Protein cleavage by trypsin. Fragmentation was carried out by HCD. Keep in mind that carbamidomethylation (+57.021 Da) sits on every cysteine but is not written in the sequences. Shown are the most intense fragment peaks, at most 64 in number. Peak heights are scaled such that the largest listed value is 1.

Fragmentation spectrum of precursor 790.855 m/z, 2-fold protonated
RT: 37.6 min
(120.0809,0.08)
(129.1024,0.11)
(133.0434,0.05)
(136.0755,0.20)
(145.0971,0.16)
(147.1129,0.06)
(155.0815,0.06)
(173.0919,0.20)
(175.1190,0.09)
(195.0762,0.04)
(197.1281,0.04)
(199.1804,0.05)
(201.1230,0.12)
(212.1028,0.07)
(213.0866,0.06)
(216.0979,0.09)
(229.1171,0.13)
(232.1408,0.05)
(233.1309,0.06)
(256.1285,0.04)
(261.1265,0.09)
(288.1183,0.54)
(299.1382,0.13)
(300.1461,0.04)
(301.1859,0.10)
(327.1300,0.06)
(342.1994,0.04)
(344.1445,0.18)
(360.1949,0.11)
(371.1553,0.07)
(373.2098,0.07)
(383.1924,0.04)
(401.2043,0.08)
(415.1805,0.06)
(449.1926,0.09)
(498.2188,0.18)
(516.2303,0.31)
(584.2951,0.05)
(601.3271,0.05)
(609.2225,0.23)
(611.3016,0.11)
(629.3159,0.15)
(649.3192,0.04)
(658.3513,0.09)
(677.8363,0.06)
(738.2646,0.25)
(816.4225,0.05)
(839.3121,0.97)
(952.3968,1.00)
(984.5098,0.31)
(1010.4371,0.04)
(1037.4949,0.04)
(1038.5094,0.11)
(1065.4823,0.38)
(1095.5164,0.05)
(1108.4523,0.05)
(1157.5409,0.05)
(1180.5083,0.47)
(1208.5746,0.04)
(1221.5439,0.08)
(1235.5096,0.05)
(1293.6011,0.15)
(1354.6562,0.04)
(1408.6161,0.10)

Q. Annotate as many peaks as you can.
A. y1 175.12, y2 232.14, y4 449.19, y5 609.22, y6 738.26, y7 839.31, y8 952.40, y9 1065.48, y10 1180.51, y11 1293.60, y12 1408.62, b2 173.09, b3 288.12, b4 401.20, b5 516.23, b6 629.32, b2-H2O 155.08, b4-H2O 383.19, b5-H2O 498.22, b6-H2O 611.30, a2 145.10, a4 373.21, int DL-CO 201.12, int DL 229.12, int LDI 342.20, int DLD 344.14, int ADLD 415.18, imm(C(cam)) 133.04

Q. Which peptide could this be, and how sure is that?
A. TADLDIITECGCGR (very strong)
Likely interfering peptide: LLGPTDPASAPEGSLR/2 at m/z 790.92, with y6 658.35, y8 816.42, y10 984.51, y14 1354.66